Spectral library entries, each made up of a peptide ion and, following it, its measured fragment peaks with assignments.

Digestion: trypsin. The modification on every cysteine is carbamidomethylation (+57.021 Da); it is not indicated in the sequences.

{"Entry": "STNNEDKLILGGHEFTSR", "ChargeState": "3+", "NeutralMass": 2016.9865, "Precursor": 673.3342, "peak_list": {"263.135": 1, "348.093": 1, "365.117": 3, "388.680": 2, "417.693": 2, "437.710": 1, "451.703": 1, "491.752": 1, "502.240": 2, "510.259": [1, "y4"], "529.243": 2, "546.214": [1, "b5"], "547.273": 2, "557.615": 1, "559.292": 2, "567.195": 2, "571.259": 1, "572.958": 2, "615.338": [2, "y11^2"], "625.309": 1, "627.300": 1, "639.307": [5, "y5"], "656.315": 1, "661.984": 1, "662.239": 1, "667.324": [3, "precursor-H2O^3"], "690.330": 1, "727.462": 1, "771.357": 4, "776.360": [1, "y6"], "785.302": 1, "801.931": 1, "890.404": [12, "y8"], "902.418": [2, "b8"], "918.491": 2, "981.498": 7, "1003.500": [1, "y9"], "1346.507": 2, "1829.900": 10, "1829.910": [4, "y16"], "1894.857": 2, "1930.958": [6, "y17"], "1999.955": 12, "2017.976": [100, "precursor"]}}
P(correct): 99%

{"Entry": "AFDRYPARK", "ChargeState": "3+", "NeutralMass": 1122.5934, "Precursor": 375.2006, "peak_list": {"217.092": 1, "235.103": 4, "236.651": 1, "248.158": 4, "255.101": 2, "260.107": 2, "272.130": [5, "int. DR"], "294.148": 2, "313.651": 2, "314.154": 3, "317.690": 2, "322.679": 2, "343.208": 9, "352.189": 3, "359.184": 2, "377.177": 2, "380.698": 5, "387.226": [3, "y6-NH3^2"], "389.202": 14, "389.697": 11, "395.733": [7, "y6^2"], "396.233": 11, "402.175": 1, "404.180": 1, "407.198": 8, "407.348": 2, "408.196": 3, "414.710": 2, "419.198": [9, "int. FDR"], "423.224": 1, "444.245": [2, "y7-H2O^2"], "453.726": 2, "454.726": 2, "455.279": 4, "460.205": 1, "463.759": 2, "467.723": 2, "471.234": 1, "471.297": [21, "y4"], "487.265": 3, "490.236": [6, "b4"], "497.260": 2, "498.250": 2, "506.229": 1, "506.273": 7, "509.265": 1, "509.766": 1, "517.248": 1, "517.778": [2, "y8-H2O^2"], "518.262": [7, "y8-NH3^2"], "518.766": 13, "526.806": 3, "528.674": 1, "530.005": 1, "532.273": 2, "540.769": 2, "554.262": 4, "576.294": 1, "583.263": 1, "585.306": 1, "600.268": 2, "603.285": 3, "605.273": 1, "620.317": 4, "622.288": 1, "625.305": [2, "a5"], "634.366": [12, "y5"], "637.093": 2, "645.326": 1, "653.297": [3, "b5"], "655.310": 2, "674.339": 2, "691.363": 2, "693.407": 1, "712.318": 1, "722.351": [4, "a6"], "722.375": 2, "722.396": 2, "743.363": 1, "750.354": [5, "b6"], "768.381": 2, "873.435": 1, "888.460": [16, "y7-NH3"], "905.483": [72, "y7"], "924.457": 40, "1052.551": [100, "y8"]}}
P(correct): 99%

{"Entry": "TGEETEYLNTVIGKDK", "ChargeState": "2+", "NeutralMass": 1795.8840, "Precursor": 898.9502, "peak_list": {"262.134": [2, "y2"], "390.223": 1, "417.157": [4, "b4"], "447.251": [10, "y4"], "518.207": [1, "b5"], "560.337": [4, "y5"], "618.242": 2, "629.244": [1, "b6-H2O"], "647.254": [3, "b6"], "659.408": [1, "y6"], "755.903": 2, "810.315": [2, "b7"], "874.493": [4, "y8"], "987.561": [2, "y9"], "1150.641": [2, "y10"], "1638.809": [2, "y14"], "1778.874": 6, "1796.882": [100, "precursor"]}}
P(correct): 99%

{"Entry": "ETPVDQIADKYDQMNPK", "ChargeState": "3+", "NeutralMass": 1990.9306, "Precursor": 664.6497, "peak_list": {"310.144": 2, "313.150": 2, "329.178": 2, "329.187": 1, "343.133": 1, "343.154": 1, "412.212": 2, "429.212": 1, "435.151": 1, "448.696": 1, "454.182": 2, "477.202": 1, "506.753": 1, "511.750": 1, "512.247": [2, "y8^2"], "516.243": 1, "534.320": 1, "540.095": 2, "541.253": 1, "549.916": 1, "553.259": 1, "553.284": 2, "569.760": [1, "y9^2"], "570.956": 1, "573.774": 1, "574.488": 2, "578.987": 2, "586.764": 1, "588.677": 1, "593.305": 3, "605.269": 2, "617.316": 1, "618.306": 2, "621.233": 1, "624.327": [1, "int. PVDQIA"], "629.975": 1, "630.668": 2, "634.739": 1, "639.296": 1, "646.333": 1, "647.026": 2, "652.294": [3, "b6-H2O"], "652.638": 4, "652.986": 3, "658.992": 1, "659.842": 1, "662.331": 2, "662.822": 1, "672.324": 1, "676.811": 1, "680.660": 2, "684.848": 1, "694.213": 1, "708.836": 1, "710.833": 1, "717.336": [5, "y12-NH3^2"], "721.370": 1, "722.328": 1, "725.852": [1, "y12^2"], "726.345": 3, "730.891": 1, "731.864": 1, "732.329": [3, "y6"], "739.832": 1, "743.004": 1, "751.388": 1, "781.904": 1, "783.362": [5, "y13^2"], "783.860": 13, "789.911": 1, "802.367": 1, "824.874": 1, "833.397": 11, "836.905": 2, "846.378": 1, "870.940": 1, "875.399": 1, "881.169": 2, "895.381": 3, "897.443": 1, "900.242": 1, "903.365": 1, "903.446": 1, "931.412": 1, "936.911": 1, "943.833": 1, "947.015": 2, "978.175": 1, "995.481": 1, "1019.488": 1, "1095.508": 1, "1209.547": [3, "y10"], "1567.717": 9, "1695.984": 1, "1744.805": [5, "y15-NH3"], "1761.838": [100, "y15"], "1796.813": 4, "1861.862": 6, "1973.892": 7, "1990.003": 5}}
P(correct): 99%

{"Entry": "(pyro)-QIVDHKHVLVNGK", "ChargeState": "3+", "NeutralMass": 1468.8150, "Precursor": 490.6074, "peak_list": {"204.129": [5, "y2"], "231.118": 5, "235.103": 4, "236.064": 6, "250.614": 4, "254.091": 3, "263.110": 4, "265.134": 5, "277.639": 5, "284.137": 4, "300.154": 3, "318.173": [7, "y3"], "333.176": 3, "334.677": 5, "347.150": 3, "350.187": 3, "350.216": [3, "int. HVL"], "352.159": [5, "int. VDH"], "364.192": 3, "365.227": [4, "int. KHV"], "365.697": 4, "381.180": 8, "400.205": 9, "412.210": [8, "b7-H2O^2"], "413.223": 5, "413.671": 4, "417.244": [12, "y4"], "421.211": [10, "b7^2"], "426.206": 3, "428.206": 5, "430.234": 3, "434.225": 4, "437.143": 3, "448.229": 3, "448.278": 5, "451.315": 3, "454.199": 4, "462.752": 3, "469.937": 5, "472.935": 3, "480.248": 6, "484.934": [5, "precursor-NH3^3"], "485.271": [6, "precursor-NH3^3 13C"], "500.228": 14, "504.294": 4, "506.001": 3, "511.274": 4, "512.263": 4, "512.303": 4, "513.291": [9, "y5-NH3"], "516.307": [18, "y9^2"], "518.290": [4, "b9-H2O^2"], "530.321": [38, "y5"], "533.789": 4, "541.315": 4, "546.009": 4, "548.273": 10, "554.289": 4, "557.252": 3, "567.820": [4, "b10-H2O^2"], "576.271": [8, "b5"], "593.298": 4, "611.858": 4, "613.329": 3, "613.368": 3, "616.367": 4, "617.308": 12, "623.352": [22, "y11^2"], "624.849": [3, "b11-H2O^2"], "629.394": [7, "y6"], "629.411": 4, "630.392": 8, "631.341": 4, "653.347": [4, "b12-H2O^2"], "662.855": 8, "671.355": 5, "672.364": 6, "685.308": 3, "704.367": [14, "b6"], "705.401": 6, "706.373": 3, "715.432": 5, "716.381": 4, "730.399": 13, "737.312": 4, "749.418": [7, "y7-NH3"], "751.414": 4, "766.452": [33, "y7"], "767.349": 6, "777.283": 4, "811.479": 5, "823.411": [7, "b7-H2O"], "829.593": 4, "912.497": [28, "a8"], "940.493": [24, "b8"], "1053.571": [15, "b9"], "1146.627": [47, "y10"], "1151.626": 9, "1227.655": 7, "1469.805": [100, "precursor"]}}
P(correct): 99%

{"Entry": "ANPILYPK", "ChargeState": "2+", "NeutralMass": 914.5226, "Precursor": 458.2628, "peak_list": {"231.106": 1, "233.124": [1, "int. YP-CO"], "244.161": [14, "y2"], "250.157": 2, "251.146": 1, "261.120": [1, "int. YP"], "308.142": 2, "324.222": [18, "int. PIL"], "334.206": 1, "351.201": 7, "354.161": 1, "366.737": 1, "368.222": [1, "a4"], "370.714": 1, "374.199": 1, "379.198": [2, "b4-NH3"], "385.214": 3, "391.237": 1, "396.217": [2, "b4"], "397.203": 1, "407.222": [19, "y3"], "428.279": 1, "442.256": 1, "487.286": [15, "int. PILY"], "497.261": 1, "505.789": 2, "520.306": [28, "y4"], "531.286": 1, "549.800": 2, "556.377": 3, "567.276": 2, "584.339": [3, "int. PILYP"], "603.361": 1, "621.271": 1, "633.392": [24, "y5"], "643.383": 1, "648.381": 1, "655.334": [1, "b6-NH3"], "655.446": 2, "710.336": 3, "730.442": [100, "y6"], "731.565": 1, "747.384": 1, "810.429": 10, "844.484": [5, "y7"], "855.459": 4, "898.529": 1}}
P(correct): 99%